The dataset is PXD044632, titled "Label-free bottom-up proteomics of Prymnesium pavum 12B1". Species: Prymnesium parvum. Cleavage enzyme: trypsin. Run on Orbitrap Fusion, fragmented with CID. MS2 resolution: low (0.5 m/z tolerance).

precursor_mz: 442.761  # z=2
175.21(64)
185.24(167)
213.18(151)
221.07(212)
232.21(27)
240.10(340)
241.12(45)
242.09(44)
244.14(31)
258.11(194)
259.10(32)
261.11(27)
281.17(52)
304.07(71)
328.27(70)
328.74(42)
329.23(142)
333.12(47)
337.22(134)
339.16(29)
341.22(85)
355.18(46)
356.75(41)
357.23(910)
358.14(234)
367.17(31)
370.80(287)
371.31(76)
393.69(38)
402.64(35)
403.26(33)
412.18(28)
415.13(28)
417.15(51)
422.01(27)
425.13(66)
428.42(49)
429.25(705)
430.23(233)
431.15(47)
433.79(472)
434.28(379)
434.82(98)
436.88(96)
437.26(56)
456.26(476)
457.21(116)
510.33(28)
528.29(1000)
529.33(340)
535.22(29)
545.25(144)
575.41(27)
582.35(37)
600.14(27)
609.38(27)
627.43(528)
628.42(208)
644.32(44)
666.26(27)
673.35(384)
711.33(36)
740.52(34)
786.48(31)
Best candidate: GSLVVPANK
P(correct): 0.99
Lower-ranked matches: none
Modified residues: none; Share of listed intensity explained: 67%; Bonds covered: 5 of 8; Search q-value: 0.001; Taxon: Prymnesium parvum; Neutral mass: 883.507 Da; Order not shown by the fragments: G1-S2, P6-A7, N8-K9
Matched peaks: {"261.11": "y2", "429.25": "y4", "528.29": "y5", "627.43": "y6", "740.52": "y7", "370.80": "y7 2+", "258.11": "b3", "357.23": "b4", "456.26": "b5", "244.14": "y2-NH3", "412.18": "y4-NH3", "510.33": "y5-H2O", "609.38": "y6-H2O", "240.10": "b3-H2O", "339.16": "b4-H2O", "535.22": "b6-H2O", "329.23": "a4", "433.79": "precursor-H2O 2+", "358.14": "b4 isotope", "430.23": "y4 isotope", "457.21": "b5 isotope", "529.33": "y5 isotope", "628.42": "y6 isotope"}